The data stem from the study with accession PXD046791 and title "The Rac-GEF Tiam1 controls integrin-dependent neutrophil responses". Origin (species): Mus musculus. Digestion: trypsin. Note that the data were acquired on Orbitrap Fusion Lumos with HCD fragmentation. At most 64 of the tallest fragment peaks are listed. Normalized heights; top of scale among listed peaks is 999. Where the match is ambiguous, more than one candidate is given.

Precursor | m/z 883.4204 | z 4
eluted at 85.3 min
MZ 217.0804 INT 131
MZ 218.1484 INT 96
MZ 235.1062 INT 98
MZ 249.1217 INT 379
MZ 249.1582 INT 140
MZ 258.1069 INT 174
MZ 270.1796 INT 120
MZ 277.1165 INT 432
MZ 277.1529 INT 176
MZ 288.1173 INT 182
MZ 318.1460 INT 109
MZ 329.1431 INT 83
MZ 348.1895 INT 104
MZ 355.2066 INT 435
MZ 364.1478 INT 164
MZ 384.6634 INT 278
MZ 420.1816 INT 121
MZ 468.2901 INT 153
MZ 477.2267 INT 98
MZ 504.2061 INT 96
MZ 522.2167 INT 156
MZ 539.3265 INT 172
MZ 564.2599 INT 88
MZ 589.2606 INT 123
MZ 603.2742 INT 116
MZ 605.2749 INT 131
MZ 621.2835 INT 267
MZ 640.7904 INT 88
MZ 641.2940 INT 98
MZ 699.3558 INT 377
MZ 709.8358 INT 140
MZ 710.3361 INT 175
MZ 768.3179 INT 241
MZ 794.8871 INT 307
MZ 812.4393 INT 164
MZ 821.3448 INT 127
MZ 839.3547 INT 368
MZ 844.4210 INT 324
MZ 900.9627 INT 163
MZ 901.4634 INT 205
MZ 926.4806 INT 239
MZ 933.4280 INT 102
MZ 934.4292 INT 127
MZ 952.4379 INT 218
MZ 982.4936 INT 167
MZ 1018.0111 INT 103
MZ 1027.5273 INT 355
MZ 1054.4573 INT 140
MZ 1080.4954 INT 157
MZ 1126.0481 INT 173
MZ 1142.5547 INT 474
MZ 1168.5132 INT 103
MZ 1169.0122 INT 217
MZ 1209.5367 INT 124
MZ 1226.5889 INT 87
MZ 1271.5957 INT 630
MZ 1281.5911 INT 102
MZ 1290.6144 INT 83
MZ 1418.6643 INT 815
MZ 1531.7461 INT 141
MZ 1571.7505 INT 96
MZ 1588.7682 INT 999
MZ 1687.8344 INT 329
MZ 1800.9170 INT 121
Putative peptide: FQ[+0.9840]SSAVM[+15.9949]ALQEASEAYLVGLFEDTNLC[+57.0215]AIHAK
Confidence in the match: firm
Modifications: deamidation on Q2, oxidation on M7 and carbamidomethylation on C27
Chemical formula: C155H240N38O52S2
Monoisotopic mass: 3529.6745 Da
Error: -6.2 ppm
Matched intensity: 86%
Bonds covered: 27 of 31
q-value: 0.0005
Peaks accounted for:
MZ 217.0804 INT 131 = internal-Q[+0.9840]S
MZ 218.1484 INT 96 = y2
MZ 235.1062 INT 98 = internal-AY
MZ 249.1217 INT 379 = a2
MZ 249.1582 INT 140 = internal-YL-CO
MZ 258.1069 INT 174 = internal-QE
MZ 270.1796 INT 120 = internal-LVG
MZ 277.1165 INT 432 = b2
MZ 277.1529 INT 176 = internal-YL
MZ 288.1173 INT 182 = internal-EAS
MZ 318.1460 INT 109 = internal-AVM[+15.9949]
MZ 329.1431 INT 83 = internal-QEA
MZ 348.1895 INT 104 = internal-AYL
MZ 355.2066 INT 435 = y3
MZ 364.1478 INT 164 = b3
MZ 384.6634 INT 278 = unassigned
MZ 420.1816 INT 121 = unassigned
MZ 468.2901 INT 153 = y4
MZ 477.2267 INT 98 = unassigned
MZ 504.2061 INT 96 = b5-H2O
MZ 522.2167 INT 156 = b5
MZ 539.3265 INT 172 = y5
MZ 564.2599 INT 88 = unassigned
MZ 589.2606 INT 123 = unassigned
MZ 603.2742 INT 116 = b6-H2O
MZ 605.2749 INT 131 = unassigned
MZ 621.2835 INT 267 = b6
MZ 640.7904 INT 88 = unassigned
MZ 641.2940 INT 98 = unassigned
MZ 699.3558 INT 377 = y6
MZ 709.8358 INT 140 = y12^2+
MZ 710.3361 INT 175 = y12^2+ iso1
MZ 768.3179 INT 241 = b7
MZ 794.8871 INT 307 = y14^2+
MZ 812.4393 INT 164 = y7
MZ 821.3448 INT 127 = b8-H2O
MZ 839.3547 INT 368 = b8
MZ 844.4210 INT 324 = y15^2+
MZ 900.9627 INT 163 = y16^2+
MZ 901.4634 INT 205 = y16^2+ iso1
MZ 926.4806 INT 239 = y8
MZ 933.4280 INT 102 = unassigned
MZ 934.4292 INT 127 = b9-H2O
MZ 952.4379 INT 218 = b9
MZ 982.4936 INT 167 = y17^2+
MZ 1018.0111 INT 103 = y18^2+
MZ 1027.5273 INT 355 = y9
MZ 1054.4573 INT 140 = unassigned
MZ 1080.4954 INT 157 = b10
MZ 1126.0481 INT 173 = y20^2+
MZ 1142.5547 INT 474 = y10
MZ 1168.5132 INT 103 = unassigned
MZ 1169.0122 INT 217 = unassigned
MZ 1209.5367 INT 124 = b11
MZ 1226.5889 INT 87 = unassigned
MZ 1271.5957 INT 630 = y11
MZ 1281.5911 INT 102 = unassigned
MZ 1290.6144 INT 83 = unassigned
MZ 1418.6643 INT 815 = y12
MZ 1531.7461 INT 141 = y13
MZ 1571.7505 INT 96 = y14-NH3
MZ 1588.7682 INT 999 = y14
MZ 1687.8344 INT 329 = y15
MZ 1800.9170 INT 121 = y16